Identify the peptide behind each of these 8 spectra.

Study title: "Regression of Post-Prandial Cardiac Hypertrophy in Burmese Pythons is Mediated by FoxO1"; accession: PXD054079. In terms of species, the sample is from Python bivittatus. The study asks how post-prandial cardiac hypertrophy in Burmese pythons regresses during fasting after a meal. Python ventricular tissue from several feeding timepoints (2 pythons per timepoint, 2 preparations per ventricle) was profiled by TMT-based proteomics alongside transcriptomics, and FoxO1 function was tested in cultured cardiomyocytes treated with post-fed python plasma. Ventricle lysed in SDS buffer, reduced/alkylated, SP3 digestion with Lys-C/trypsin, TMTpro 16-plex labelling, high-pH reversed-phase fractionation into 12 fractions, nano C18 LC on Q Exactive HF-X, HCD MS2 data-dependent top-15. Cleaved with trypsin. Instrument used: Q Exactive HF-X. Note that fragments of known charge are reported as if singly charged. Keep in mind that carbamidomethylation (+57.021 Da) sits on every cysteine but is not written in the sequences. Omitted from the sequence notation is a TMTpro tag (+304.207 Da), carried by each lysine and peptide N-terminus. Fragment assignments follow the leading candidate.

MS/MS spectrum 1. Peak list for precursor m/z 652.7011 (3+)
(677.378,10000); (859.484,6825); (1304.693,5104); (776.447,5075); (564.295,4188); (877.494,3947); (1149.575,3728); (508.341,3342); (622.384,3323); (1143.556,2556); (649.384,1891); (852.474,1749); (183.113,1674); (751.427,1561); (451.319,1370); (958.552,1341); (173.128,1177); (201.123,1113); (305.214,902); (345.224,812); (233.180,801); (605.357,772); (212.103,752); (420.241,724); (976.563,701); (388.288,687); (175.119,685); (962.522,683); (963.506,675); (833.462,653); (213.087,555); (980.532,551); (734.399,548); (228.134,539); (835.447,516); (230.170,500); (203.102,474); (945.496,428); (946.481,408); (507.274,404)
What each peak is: [(451.319, "y1"), (508.341, "y2"), (622.384, "y3"), (751.427, "y4"), (852.474, "y5"), (980.532, "y6"), (420.241, "b1"), (507.274, "b2"), (564.295, "b3"), (677.378, "b4"), (776.447, "b5"), (877.494, "b6"), (976.563, "b7"), (605.357, "y3-NH3"), (734.399, "y4-NH3"), (835.447, "y5-NH3"), (962.522, "y6-H2O"), (963.506, "y6-NH3"), (859.484, "b6-H2O"), (958.552, "b7-H2O"), (649.384, "a4"), (173.128, "int. VT-CO"), (183.113, "int. VT-H2O"), (201.123, "int. VT"), (228.134, "int. VQ"), (305.214, "whole tag")]
Possible identities:
* DSGIVTVQTENGK: secure, 99%

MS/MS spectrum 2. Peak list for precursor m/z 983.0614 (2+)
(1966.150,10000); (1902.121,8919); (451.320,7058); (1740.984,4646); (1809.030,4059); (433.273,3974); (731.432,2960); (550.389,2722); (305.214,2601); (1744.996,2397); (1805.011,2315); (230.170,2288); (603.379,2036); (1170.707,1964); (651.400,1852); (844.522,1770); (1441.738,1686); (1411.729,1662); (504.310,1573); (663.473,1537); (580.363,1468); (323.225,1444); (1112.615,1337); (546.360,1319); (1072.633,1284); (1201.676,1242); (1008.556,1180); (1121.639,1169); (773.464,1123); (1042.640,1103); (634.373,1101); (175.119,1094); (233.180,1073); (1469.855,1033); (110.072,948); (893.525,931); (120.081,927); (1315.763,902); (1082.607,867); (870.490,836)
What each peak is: [(175.119, "y1"), (773.464, "y6"), (433.273, "b1"), (546.360, "b2"), (120.081, "Imm-F"), (305.214, "whole tag")]
Possible identities:
* QLADTM(+15.99)VLPIIQFR: probable, 90%

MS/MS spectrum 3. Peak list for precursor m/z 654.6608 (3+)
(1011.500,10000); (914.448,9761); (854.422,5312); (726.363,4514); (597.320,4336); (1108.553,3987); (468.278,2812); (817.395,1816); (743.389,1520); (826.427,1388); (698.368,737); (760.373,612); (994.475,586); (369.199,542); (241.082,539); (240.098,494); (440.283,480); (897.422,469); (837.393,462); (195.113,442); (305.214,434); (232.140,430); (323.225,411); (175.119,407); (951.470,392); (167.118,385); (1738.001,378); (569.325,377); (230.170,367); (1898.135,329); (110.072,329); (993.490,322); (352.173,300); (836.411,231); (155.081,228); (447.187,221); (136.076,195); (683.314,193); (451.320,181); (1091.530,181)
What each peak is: [(175.119, "y1"), (232.140, "y2"), (369.199, "y3"), (760.373, "y6"), (817.395, "y7"), (914.448, "y8"), (1011.500, "y9"), (1108.553, "y10"), (468.278, "b1"), (597.320, "b2"), (726.363, "b3"), (854.422, "b4"), (951.470, "b5"), (352.173, "y3-NH3"), (897.422, "y8-NH3"), (993.490, "y9-H2O"), (994.475, "y9-NH3"), (1091.530, "y10-NH3"), (836.411, "b4-H2O"), (837.393, "b4-NH3"), (440.283, "a1"), (569.325, "a2"), (698.368, "a3"), (826.427, "a4"), (155.081, "int. PG"), (167.118, "int. PP-CO"), (195.113, "int. PP"), (447.187, "int. PGYE"), (683.314, "int. PGYEVH"), (110.072, "Imm-H"), (136.076, "Imm-Y"), (305.214, "whole tag")]
Possible identities:
* YEEQPPPGYEVHGR: secure, 99%

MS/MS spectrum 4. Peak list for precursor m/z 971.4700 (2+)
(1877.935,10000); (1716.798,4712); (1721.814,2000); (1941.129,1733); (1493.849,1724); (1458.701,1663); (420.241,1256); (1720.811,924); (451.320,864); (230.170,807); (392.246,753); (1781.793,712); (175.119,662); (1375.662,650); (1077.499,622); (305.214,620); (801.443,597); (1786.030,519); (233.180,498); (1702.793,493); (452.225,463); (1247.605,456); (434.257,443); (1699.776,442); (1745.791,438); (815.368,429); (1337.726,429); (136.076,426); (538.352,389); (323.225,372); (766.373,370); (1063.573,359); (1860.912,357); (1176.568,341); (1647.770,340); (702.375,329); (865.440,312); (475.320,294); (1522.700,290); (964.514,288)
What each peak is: [(175.119, "y1"), (452.225, "y3"), (815.368, "y6"), (1077.499, "y8"), (1176.568, "y9"), (1247.605, "y10"), (1375.662, "y12"), (1522.700, "y13"), (420.241, "b1"), (766.373, "b5"), (865.440, "b6"), (1458.701, "y13-CH4SO"), (702.375, "b5-CH4SO"), (801.443, "b6-CH4SO"), (1063.573, "b8-CH4SO"), (392.246, "a1"), (136.076, "Imm-Y"), (305.214, "whole tag")]
Possible identities:
* DM(+15.99)GAAVYVFSEYNR: secure, 99%

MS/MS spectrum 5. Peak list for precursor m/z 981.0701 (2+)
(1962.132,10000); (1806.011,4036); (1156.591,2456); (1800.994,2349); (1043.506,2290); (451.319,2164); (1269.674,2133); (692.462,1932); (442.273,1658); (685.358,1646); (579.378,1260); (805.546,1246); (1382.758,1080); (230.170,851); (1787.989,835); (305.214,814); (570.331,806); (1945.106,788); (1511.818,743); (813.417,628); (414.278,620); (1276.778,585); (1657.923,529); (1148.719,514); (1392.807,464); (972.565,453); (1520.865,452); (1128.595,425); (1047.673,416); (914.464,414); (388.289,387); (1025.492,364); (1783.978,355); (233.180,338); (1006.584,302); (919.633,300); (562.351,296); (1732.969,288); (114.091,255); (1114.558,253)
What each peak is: [(451.319, "y1"), (579.378, "y2"), (692.462, "y3"), (805.546, "y4"), (1047.673, "y6"), (1148.719, "y7"), (1276.778, "y8"), (442.273, "b1"), (570.331, "b2"), (685.358, "b3"), (813.417, "b4"), (914.464, "b5"), (1043.506, "b6"), (1156.591, "b7"), (1269.674, "b8"), (1382.758, "b9"), (562.351, "y2-NH3"), (1025.492, "b6-H2O"), (414.278, "a1"), (1128.595, "a7"), (305.214, "whole tag")]
Possible identities:
* HQDQTEIILQK: secure, 99%

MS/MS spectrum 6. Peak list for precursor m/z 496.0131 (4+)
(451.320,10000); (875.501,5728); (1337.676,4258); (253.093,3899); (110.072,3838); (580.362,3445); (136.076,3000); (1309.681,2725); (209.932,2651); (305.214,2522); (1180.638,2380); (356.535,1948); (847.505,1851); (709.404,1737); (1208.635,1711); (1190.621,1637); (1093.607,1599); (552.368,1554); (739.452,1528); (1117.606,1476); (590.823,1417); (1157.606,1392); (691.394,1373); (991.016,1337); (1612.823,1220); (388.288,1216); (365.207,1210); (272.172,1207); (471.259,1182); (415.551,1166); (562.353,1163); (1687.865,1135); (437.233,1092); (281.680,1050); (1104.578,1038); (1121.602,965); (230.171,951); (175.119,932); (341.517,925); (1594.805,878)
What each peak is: [(451.320, "y1"), (580.362, "y2"), (709.404, "y3"), (875.501, "b4"), (341.517, "b5 3+"), (562.353, "y2-H2O"), (281.680, "y2-H2O 2+"), (691.394, "y3-H2O"), (1121.602, "b6-CH4SO"), (1208.635, "b7-CH4SO"), (1337.676, "b8-CH4SO"), (847.505, "a4"), (991.016, "parent 2+"), (136.076, "Imm-Y"), (305.214, "whole tag")]
Possible identities:
* RREEM(+15.99)YSEEK: secure, 99%

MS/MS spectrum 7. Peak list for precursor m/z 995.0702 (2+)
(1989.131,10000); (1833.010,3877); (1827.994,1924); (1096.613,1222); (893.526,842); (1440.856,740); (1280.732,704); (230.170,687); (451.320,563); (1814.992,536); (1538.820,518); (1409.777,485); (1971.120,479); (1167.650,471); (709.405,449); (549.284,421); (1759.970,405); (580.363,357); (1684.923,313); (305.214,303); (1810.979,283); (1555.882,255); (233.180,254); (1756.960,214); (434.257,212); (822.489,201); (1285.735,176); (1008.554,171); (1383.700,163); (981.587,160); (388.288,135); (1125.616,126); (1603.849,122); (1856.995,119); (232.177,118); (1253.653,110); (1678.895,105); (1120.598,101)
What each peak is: [(451.320, "y1"), (580.363, "y2"), (709.405, "y3"), (822.489, "y4"), (893.526, "y5"), (1008.554, "y6"), (1440.856, "y7"), (1555.882, "y8"), (434.257, "b1"), (549.284, "b2"), (981.587, "b3"), (1096.613, "b4"), (1167.650, "b5"), (1280.732, "b6"), (1409.777, "b7"), (1538.820, "b8"), (1989.131, "parent"), (305.214, "whole tag")]
Possible identities:
* EDKDAIEEK: secure, 99%

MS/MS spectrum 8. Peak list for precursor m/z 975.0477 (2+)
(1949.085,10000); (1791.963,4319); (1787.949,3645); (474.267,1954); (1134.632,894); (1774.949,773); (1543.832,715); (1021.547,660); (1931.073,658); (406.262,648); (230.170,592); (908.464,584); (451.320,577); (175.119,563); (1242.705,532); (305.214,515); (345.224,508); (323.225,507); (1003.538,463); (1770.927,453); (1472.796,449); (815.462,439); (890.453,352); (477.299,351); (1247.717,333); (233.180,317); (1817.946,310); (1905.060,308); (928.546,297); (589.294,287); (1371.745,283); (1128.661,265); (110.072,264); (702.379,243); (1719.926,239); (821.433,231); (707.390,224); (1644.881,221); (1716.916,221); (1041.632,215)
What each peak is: [(175.119, "y1"), (345.224, "y3"), (474.267, "y4"), (589.294, "y5"), (702.379, "y6"), (815.462, "y7"), (928.546, "y8"), (1041.632, "y9"), (1128.661, "y10"), (1242.705, "y11"), (1371.745, "y12"), (1472.796, "y13"), (1543.832, "y14"), (406.262, "b1"), (477.299, "b2"), (707.390, "b4"), (821.433, "b5"), (908.464, "b6"), (1021.547, "b7"), (1134.632, "b8"), (1247.717, "b9"), (890.453, "b6-H2O"), (1003.538, "b7-H2O"), (1949.085, "parent"), (305.214, "whole tag")]
Possible identities:
* TATENSLIIIDELGR: secure, 99%